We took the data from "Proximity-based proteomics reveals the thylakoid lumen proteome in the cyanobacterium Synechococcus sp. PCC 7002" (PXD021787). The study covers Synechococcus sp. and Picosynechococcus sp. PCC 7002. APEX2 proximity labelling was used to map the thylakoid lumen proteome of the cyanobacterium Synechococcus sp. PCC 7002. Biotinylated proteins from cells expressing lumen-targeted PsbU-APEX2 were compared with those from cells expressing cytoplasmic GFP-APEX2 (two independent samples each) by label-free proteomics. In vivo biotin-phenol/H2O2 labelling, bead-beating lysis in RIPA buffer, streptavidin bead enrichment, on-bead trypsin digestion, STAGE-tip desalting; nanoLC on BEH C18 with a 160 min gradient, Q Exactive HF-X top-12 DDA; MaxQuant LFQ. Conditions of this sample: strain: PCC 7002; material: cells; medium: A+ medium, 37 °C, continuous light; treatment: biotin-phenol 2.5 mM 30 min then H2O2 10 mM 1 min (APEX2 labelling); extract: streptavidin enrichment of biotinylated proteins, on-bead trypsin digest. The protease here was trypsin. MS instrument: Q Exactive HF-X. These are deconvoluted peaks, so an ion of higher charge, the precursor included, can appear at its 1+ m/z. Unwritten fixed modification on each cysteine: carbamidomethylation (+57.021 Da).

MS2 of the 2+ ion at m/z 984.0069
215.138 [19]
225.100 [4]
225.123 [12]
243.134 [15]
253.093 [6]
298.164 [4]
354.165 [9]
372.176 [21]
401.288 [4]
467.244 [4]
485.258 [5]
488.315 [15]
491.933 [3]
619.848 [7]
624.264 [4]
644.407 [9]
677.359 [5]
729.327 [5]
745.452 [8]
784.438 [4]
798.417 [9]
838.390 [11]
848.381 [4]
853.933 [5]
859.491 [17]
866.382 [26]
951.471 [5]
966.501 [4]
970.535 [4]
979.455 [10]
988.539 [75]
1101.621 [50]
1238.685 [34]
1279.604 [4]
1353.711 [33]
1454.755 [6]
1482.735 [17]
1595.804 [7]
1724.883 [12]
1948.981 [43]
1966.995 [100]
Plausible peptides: no confident match
Neutral mass: 1965.999 Da